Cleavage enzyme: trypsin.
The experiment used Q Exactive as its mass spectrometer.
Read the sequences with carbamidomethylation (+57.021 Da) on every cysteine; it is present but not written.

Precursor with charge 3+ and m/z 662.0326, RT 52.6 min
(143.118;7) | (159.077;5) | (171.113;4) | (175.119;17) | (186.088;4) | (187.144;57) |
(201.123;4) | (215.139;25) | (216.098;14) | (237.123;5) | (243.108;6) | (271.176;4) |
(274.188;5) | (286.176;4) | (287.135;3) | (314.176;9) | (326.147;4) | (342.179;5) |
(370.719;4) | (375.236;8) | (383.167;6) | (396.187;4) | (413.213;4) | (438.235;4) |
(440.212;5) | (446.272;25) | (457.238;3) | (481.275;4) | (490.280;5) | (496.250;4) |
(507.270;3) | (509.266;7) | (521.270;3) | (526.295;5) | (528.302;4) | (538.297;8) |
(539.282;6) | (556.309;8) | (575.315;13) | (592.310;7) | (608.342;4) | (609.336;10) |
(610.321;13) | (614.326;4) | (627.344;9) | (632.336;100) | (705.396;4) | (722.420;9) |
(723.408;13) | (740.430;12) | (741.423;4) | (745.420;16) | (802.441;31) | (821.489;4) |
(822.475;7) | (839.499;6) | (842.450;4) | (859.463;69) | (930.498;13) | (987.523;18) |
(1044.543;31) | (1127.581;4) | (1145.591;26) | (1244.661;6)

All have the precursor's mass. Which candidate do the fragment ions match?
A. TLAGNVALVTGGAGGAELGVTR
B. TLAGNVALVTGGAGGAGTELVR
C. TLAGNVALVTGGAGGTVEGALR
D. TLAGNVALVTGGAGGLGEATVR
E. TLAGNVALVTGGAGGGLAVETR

Final answer: D, TLAGNVALVTGGAGGLGEATVR.

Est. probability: 99%
Assignments: 143.118 (internal-VA-CO); 159.077 (internal-TG); 171.113 (internal-VA); 175.119 (y1+); 186.088 (internal-GGA); 187.144 (a2+); 201.123 (internal-VT); 215.139 (b2+); 216.098 (internal-TGG); 243.108 (internal-AGN); 274.188 (y2+); 286.176 (b3+); 287.135 (internal-TGGA); 342.179 (internal-AGNV); 375.236 (y3+); 440.212 (b5-NH3+); 446.272 (y4+); 457.238 (b5+); 538.297 (b6-H2O+); 539.282 (b6-NH3+); 556.309 (b6+); 575.315 (y5+); 609.336 (b7-H2O+); 610.321 (b7-NH3+); 614.326 (y6-H2O+); 627.344 (b7+); 632.336 (y6+); 722.420 (b8-H2O+); 723.408 (b8-NH3+); 740.430 (b8+); 745.420 (y7+); 802.441 (y8+); 821.489 (b9-H2O+); 822.475 (b9-NH3+); 839.499 (b9+); 859.463 (y9+); 930.498 (y10+); 987.523 (y11+); 1044.543 (y12+); 1127.581 (y13-H2O+); 1145.591 (y13+); 1244.661 (y14+)